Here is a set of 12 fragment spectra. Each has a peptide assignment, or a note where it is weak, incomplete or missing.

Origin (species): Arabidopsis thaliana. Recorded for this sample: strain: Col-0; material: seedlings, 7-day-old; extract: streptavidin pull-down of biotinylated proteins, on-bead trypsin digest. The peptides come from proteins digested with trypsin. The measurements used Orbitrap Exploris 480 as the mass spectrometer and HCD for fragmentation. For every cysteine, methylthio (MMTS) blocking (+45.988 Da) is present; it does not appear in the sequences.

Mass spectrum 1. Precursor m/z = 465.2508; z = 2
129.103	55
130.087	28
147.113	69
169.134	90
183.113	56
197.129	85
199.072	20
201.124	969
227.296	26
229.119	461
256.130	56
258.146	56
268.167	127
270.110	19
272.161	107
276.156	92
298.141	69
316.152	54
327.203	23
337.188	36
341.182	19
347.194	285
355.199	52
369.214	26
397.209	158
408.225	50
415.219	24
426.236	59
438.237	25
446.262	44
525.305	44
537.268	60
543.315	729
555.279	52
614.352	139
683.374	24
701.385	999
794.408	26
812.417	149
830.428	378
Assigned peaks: y1 +K (147.113); y2 +E (276.156); y3 +A (347.194); y4 +V (446.262); y5 +P (543.315); y5++ (272.161); y6 +A (614.352); y7 +S (701.385); y8 +E (830.428); b2 +VE (229.119); b3 +S (316.152); y1-H2O (129.103); y1-NH3 (130.087); y2-H2O (258.146); y5-H2O (525.305); y7-H2O (683.374); y8-H2O (812.417); b3-H2O (298.141); a2 (201.124); internal-PV-CO (169.134); internal-PV (197.129); internal-SAP (256.130); internal-APV (268.167); internal-SAPV (355.199); internal-PVAE (397.209)
Peptide matches:
* VESAPVAEK (very high)
Molecular formula: C40H68N10O15
Calculated monoisotopic mass: 928.4866 Da
Measured neutral mass: 928.487 Da

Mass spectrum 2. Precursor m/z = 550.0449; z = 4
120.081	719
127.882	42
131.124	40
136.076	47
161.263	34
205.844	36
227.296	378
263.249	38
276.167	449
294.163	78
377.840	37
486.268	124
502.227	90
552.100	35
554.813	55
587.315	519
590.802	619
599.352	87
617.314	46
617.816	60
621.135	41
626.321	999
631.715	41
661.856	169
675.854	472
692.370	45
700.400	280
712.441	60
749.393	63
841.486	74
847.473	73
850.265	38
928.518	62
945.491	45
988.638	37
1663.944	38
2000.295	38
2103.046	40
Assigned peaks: y2 +TR (276.167); y5 +LT[Dehydrated]D (587.315); y5++ (294.163); y6 +L (700.400); y7 +F (847.473); b4 (486.268); b5 +L (599.352); b6 +I (712.441); b7 +E (841.486); b8 +S (928.518); b10++ +HD (590.802); b11++ +A (626.321); b12++ +V (675.854); b13++ +F (749.393); b11-H2O++ (617.314); b11-NH3++ (617.816); immonium F (120.081)
Peptide matches:
* RLSELIESHDAVFLLT[Dehydrated]DTR (low)
* RLSELIESHDAVFLLTD[Dehydrated]TR (very low)
Measured neutral mass: 2196.150 Da

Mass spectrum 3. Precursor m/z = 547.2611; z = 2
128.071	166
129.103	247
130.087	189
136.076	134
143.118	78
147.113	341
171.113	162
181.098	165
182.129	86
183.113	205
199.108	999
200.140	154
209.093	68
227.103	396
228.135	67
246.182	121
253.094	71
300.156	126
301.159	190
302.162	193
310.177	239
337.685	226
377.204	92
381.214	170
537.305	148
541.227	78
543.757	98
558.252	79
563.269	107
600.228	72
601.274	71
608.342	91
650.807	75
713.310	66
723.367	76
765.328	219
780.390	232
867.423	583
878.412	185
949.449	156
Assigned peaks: y1 +K (147.113); y2 +Y (310.177); y3 +A (381.214); y5 +NL (608.342); y6 +D (723.367); y7 +G (780.390); y8 +S (867.423); b2 +[Delta:H(2)C(2)]-EA (227.103); b6 (600.228); b7 +L (713.310); y1-H2O (129.103); y1-NH3 (130.087); b2-H2O (209.093); a1 (128.071); a2 (199.108); internal-NL-CO (200.140); internal-NL (228.135); immonium Y (136.076)
Peptide matches:
* [Delta:H(2)C(2)]-EASGDNLAYK (moderate)
Measured neutral mass: 1092.508 Da

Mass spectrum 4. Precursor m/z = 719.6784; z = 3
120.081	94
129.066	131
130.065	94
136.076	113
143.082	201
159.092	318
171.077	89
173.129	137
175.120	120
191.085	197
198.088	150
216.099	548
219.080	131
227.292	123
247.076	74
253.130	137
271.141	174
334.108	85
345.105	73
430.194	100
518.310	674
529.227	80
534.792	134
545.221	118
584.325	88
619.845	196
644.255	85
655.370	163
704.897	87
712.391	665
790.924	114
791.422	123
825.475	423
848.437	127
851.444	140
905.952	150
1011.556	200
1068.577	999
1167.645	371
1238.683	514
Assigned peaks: y1 +R (175.120); y4 +PVF (518.310); y5 +H (655.370); y6 +G (712.391); y7 +L (825.475); y8 +W (1011.556); y9 +G (1068.577); y9++ (534.792); y10 +V (1167.645); y10++ (584.325); y11 +A (1238.683); y11++ (619.845); y13++ +GI (704.897); y15++ +GD (790.924); y16++ +N[Deamidated] (848.437); y17++ +D (905.952); b2 +AG (129.066); b3 +S (216.099); b3-H2O (198.088); internal-SM-CO (191.085); internal-SM (219.080); internal-MD (247.076); internal-SMD (334.108); internal-N[Deamidated]GDG (345.105); immonium F (120.081); immonium W (159.092); y15++ 13C (791.422)
Peptide matches:
* AGSMDN[Deamidated]GDGIAVGWLGHPVFR (very high)
Molecular formula: C95H141N27O29S
Calculated monoisotopic mass: 2156.0109 Da
Measured neutral mass: 2156.013 Da

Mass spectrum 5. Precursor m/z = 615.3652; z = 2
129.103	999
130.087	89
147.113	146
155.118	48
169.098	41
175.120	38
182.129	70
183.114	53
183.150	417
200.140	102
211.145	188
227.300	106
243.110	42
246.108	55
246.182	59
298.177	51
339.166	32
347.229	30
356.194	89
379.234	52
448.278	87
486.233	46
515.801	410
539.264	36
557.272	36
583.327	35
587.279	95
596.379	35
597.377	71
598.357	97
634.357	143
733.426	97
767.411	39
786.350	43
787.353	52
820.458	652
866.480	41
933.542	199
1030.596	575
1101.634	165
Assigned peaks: y1 +K (147.113); y2 +V (246.182); y3 +T (347.229); y4 +T (448.278); y5 +W (634.357); y6 +V (733.426); y7 +S (820.458); y8 +I (933.542); y9 +P (1030.596); y9++ (515.801); y10 +A (1101.634); b2 +KA (200.140); b6 (596.379); y1-H2O (129.103); y1-NH3 (130.087); b2-H2O (182.129); b2-NH3 (183.114); b8-NH3 (866.480); internal-AP (169.098); internal-PI-CO (183.150); internal-PI (211.145); internal-PIS (298.177); internal-PISVW (583.327)
Peptide matches:
* KAPISVWTTVK (very high)
Molecular formula: C58H96N14O15
Calculated monoisotopic mass: 1228.7180 Da
Measured neutral mass: 1228.716 Da

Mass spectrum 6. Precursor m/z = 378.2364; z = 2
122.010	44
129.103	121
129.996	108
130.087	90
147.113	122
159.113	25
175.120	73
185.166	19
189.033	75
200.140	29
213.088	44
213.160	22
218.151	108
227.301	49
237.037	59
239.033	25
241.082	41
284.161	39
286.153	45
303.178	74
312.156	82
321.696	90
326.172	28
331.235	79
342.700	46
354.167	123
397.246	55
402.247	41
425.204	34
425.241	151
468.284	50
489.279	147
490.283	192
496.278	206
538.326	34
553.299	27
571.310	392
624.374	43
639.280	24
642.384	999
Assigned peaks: y1 +K (147.113); y2 +A (218.151); y3 +L (331.235); y6 +VT[Dehydrated]E (642.384); y6++ (321.696); b2 +IV (213.160); b4 +T[Dehydrated]E (425.241); b5 +L (538.326); y1-H2O (129.103); y1-NH3 (130.087); y2-H2O (200.140); y6-H2O (624.374); a2 (185.166); a4 (397.246); internal-T[Dehydrated]E (213.088); internal-VT[Dehydrated]E (312.156); internal-T[Dehydrated]EL (326.172)
Peptide matches:
* IVT[Dehydrated]ELAK (low)
* IVTE[Dehydrated]LAK (very low)
Measured neutral mass: 754.458 Da

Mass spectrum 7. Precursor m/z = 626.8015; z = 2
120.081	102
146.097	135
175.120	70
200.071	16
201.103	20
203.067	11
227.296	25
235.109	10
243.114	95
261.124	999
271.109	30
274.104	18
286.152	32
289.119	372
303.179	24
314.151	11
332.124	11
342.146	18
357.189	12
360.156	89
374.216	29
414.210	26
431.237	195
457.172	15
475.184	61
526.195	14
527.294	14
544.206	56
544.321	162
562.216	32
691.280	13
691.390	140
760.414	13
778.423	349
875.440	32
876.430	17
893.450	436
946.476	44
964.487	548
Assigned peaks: y1 +R (175.120); y2 +Q (303.179); y3 +A (374.216); y4 +G (431.237); y5 +L (544.321); y6 +F (691.390); y7 +S (778.423); y8 +D (893.450); y9 +A (964.487); b2 +[Delta:H(2)C(2)]-DF (289.119); b3 +A (360.156); b4 +D (475.184); b5 +S (562.216); y2-NH3 (286.152); y3-NH3 (357.189); y4-NH3 (414.210); y5-NH3 (527.294); y7-H2O (760.414); y8-H2O (875.440); y8-NH3 (876.430); y9-H2O (946.476); b2-H2O (271.109); b3-H2O (342.146); b4-H2O (457.172); b5-H2O (544.206); b6-H2O (691.280); a2 (261.124); internal-DS (203.067); internal-SF (235.109); internal-ADS (274.104); immonium F (120.081)
Peptide matches:
* [Delta:H(2)C(2)]-DFADSFLGAQR (moderate)
Measured neutral mass: 1251.588 Da

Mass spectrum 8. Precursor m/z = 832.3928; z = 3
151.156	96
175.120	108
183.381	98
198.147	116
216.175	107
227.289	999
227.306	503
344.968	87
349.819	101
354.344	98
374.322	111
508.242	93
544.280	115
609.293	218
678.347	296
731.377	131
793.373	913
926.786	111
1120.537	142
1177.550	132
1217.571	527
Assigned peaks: y1 +R (175.120); y4 +ALC (508.242); y6 +GL (678.347); y7 +N[Deamidated] (793.373); y10 +NNV (1120.537); y11 +P (1217.571); y11++ (609.293); b8 (731.377); b13 (1177.550)
Peptide matches:
* VPSTGFAASSTGNTPNNVN[Deamidated]GLALCR (high)
Molecular formula: C103H167N31O37S2
Calculated monoisotopic mass: 2494.1581 Da
Measured neutral mass: 2494.157 Da

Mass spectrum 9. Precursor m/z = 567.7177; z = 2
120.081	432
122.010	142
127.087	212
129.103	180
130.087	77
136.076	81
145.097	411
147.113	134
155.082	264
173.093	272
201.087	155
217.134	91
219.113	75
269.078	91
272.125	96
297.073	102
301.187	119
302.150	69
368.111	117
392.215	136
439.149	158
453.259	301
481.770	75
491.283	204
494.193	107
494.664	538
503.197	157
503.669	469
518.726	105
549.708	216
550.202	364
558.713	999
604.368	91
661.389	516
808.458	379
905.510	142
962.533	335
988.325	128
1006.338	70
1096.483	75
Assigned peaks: nothing assigned
Peptide matches: unidentified
Measured neutral mass: 1133.421 Da

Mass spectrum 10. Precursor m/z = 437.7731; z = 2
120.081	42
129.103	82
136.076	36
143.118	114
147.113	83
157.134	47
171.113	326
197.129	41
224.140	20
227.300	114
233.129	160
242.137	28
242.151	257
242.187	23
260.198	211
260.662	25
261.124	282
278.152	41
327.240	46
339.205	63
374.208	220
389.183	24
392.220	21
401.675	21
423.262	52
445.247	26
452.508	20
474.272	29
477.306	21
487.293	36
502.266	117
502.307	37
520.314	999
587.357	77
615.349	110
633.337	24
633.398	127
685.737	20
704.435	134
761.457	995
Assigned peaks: y1 +K (147.113); y2 +L (260.198); y3 +Y (423.262); y4 +P (520.314); y4++ (260.662); y5 +L (633.398); y6 +A (704.435); y7 +G (761.457); b2 +IG (171.113); b3 +A (242.151); b6 +LPY (615.349); y1-H2O (129.103); y2-H2O (242.187); y4-H2O (502.307); b3-H2O (224.140); a2 (143.118); a6 (587.357); internal-PY-CO (233.129); internal-PY (261.124); internal-GALP (339.205); internal-LPY (374.208); internal-ALPY (445.247); internal-LPYL (487.293); immonium Y (136.076)
Peptide matches:
* IGALPYLK (very high)
Molecular formula: C43H71N9O10
Calculated monoisotopic mass: 873.5324 Da
Measured neutral mass: 873.532 Da
Cleavage: one end was not made by the enzyme

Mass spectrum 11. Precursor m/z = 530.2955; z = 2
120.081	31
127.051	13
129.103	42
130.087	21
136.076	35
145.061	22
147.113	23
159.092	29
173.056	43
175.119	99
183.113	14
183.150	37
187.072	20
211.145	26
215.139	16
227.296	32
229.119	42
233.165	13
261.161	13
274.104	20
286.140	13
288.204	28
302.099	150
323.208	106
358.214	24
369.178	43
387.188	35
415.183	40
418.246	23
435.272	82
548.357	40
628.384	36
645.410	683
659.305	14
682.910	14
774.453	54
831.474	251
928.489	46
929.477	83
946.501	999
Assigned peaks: y1 +R (175.119); y2 +I (288.204); y3 +F (435.272); y4 +I (548.357); y5 +P (645.410); y5++ (323.208); y6 +E (774.453); y7 +G (831.474); y8 +N[Deamidated] (946.501); b2 +IN[Deamidated] (229.119); b3 +G (286.140); b4 +E (415.183); y3-NH3 (418.246); y5-NH3 (628.384); y8-H2O (928.489); y8-NH3 (929.477); a4 (387.188); internal-N[Deamidated]G-CO (145.061); internal-N[Deamidated]G (173.056); internal-PI-CO (183.150); internal-GE (187.072); internal-PI (211.145); internal-IF-CO (233.165); internal-IF (261.161); internal-N[Deamidated]GE (302.099); internal-PIF (358.214); immonium F (120.081)
Peptide matches:
* IN[Deamidated]GEPIFIR (very high)
Molecular formula: C49H78N12O14
Calculated monoisotopic mass: 1058.5760 Da
Measured neutral mass: 1058.576 Da

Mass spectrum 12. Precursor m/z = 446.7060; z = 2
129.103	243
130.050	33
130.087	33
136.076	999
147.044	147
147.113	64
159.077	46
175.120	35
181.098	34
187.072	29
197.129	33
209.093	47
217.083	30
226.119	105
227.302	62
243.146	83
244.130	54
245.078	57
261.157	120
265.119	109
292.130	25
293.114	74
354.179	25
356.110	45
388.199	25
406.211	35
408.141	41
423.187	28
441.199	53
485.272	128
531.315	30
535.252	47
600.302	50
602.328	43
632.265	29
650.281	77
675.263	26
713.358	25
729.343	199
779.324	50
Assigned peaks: y1 +K (147.113); y2 +N (261.157); y4 +E[Dehydrated]I (485.272); y5 +D (600.302); y6 +E (729.343); b2 +YE (293.114); b3 +D (408.141); b5 +E[Dehydrated]I (632.265); y1-H2O (129.103); y1-NH3 (130.087); y2-H2O (243.146); y2-NH3 (244.130); a2 (265.119); internal-ED-CO (217.083); internal-ED (245.078); internal-EDE[Dehydrated] (356.110); immonium Y (136.076)
Peptide matches:
* YEDE[Dehydrated]INK (high)
Molecular formula: C39H57N9O15
Calculated monoisotopic mass: 891.3974 Da
Measured neutral mass: 891.397 Da